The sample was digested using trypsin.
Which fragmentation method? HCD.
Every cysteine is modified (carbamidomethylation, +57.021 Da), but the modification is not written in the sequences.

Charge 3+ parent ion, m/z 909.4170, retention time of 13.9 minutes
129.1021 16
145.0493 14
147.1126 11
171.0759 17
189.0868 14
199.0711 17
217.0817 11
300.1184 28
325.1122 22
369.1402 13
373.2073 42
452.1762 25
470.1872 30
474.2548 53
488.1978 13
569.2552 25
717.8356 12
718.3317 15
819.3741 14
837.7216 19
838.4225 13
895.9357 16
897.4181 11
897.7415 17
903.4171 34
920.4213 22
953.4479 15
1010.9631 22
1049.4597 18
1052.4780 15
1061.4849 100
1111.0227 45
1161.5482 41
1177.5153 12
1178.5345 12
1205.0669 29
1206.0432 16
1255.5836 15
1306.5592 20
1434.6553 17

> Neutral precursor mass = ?
The expression (m/z − 1.00728) × 3 evaluates to 2725.229 Da.

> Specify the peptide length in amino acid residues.
A total of 24 residues.

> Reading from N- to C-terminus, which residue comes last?
Residue: lysine (K).

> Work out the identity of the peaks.
129.1021 [y(1)-H2O]; 147.1126 [y(1)]; 189.0868 [a(2)]; 199.0711 [b(2)-H2O]; 217.0817 [b(2)]; 300.1184 [b(3)-H2O]; 373.2073 [y(3)]; 474.2548 [y(4)]; 488.1978 [b(5)-H2O]; 717.8356 [y(12)++]; 718.3317 [y(6)]; 819.3741 [y(7)]; 838.4225 [y(14)++]; 895.9357 [y(15)++]; 903.4171 [precursor-H2O+++]; 920.4213 [y(8)]; 953.4479 [y(16)++]; 1010.9631 [y(17)++]; 1049.4597 [y(9)]; 1052.4780 [y(18)-H2O++]; 1061.4849 [y(18)++]; 1111.0227 [y(19)++]; 1161.5482 [y(20)++]; 1177.5153 [y(10)]; 1205.0669 [y(21)++]; 1255.5836 [y(22)++]; 1306.5592 [y(11)]; 1434.6553 [y(12)]

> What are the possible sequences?
ESTSTVTDDDKIKEQETTEDTPEK
Estimated probability: 99%

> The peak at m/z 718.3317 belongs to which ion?
The ion observed at m/z 718.3317 is y(6). It represents the last 6 residues (EDTPEK), charge 1+.

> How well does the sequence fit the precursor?
Calculated m/z 909.4173 implies an error of -0.4 ppm.